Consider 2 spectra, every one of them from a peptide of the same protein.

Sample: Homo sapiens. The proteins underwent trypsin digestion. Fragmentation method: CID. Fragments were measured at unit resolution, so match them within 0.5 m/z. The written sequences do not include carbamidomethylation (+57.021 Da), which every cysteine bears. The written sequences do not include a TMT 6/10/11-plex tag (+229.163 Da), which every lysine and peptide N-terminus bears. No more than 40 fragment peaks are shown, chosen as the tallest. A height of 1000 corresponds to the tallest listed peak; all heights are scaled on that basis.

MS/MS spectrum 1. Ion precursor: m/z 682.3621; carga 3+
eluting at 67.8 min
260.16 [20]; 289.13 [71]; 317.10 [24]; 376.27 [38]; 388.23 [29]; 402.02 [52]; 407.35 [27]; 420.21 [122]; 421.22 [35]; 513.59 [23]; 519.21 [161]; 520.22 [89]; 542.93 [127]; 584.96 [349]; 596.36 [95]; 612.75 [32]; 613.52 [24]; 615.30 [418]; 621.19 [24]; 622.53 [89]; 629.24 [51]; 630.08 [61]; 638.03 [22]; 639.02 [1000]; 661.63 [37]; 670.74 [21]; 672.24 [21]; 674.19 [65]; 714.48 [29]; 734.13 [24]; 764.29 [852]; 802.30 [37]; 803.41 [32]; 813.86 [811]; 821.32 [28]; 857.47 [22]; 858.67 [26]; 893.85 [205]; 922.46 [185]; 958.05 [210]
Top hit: VQAERPDTMLGVVCGAL
Posterior probability: 99%
What each peak is:
  260.16 y_3
  420.21 y_4
  519.21 y_5
  407.35 b_5 2+
  714.48 b_11 2+
  764.29 b_12 2+
  813.86 b_13 2+
  893.85 b_14 2+
  922.46 b_15 2+
  421.22 y_4 isotope

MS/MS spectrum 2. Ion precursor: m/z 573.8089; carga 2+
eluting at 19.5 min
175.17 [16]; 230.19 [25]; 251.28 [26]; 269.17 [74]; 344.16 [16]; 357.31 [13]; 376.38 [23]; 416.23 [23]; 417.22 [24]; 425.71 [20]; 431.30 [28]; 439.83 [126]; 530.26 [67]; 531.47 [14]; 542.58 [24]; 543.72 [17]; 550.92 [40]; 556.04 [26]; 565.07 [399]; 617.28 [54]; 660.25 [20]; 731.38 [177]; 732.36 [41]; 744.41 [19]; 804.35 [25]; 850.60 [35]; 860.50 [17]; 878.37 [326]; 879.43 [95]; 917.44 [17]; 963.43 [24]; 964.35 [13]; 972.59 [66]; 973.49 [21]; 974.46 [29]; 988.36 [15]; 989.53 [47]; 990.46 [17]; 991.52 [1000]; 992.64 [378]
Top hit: NSVSNFLH
Posterior probability: 99%
What each peak is:
  269.17 y_2
  416.23 y_3
  344.16 b_1
  431.30 b_2
  731.38 b_5
  878.37 b_6
  991.52 b_7
  251.28 y_2-H2O
  974.46 b_7-NH3
  963.43 a_7
  565.07 parent-H2O 2+
  732.36 b_5 isotope
  879.43 b_6 isotope
  992.64 b_7 isotope

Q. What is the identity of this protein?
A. Acetyl-CoA carboxylase 1 (ACACA, Q13085).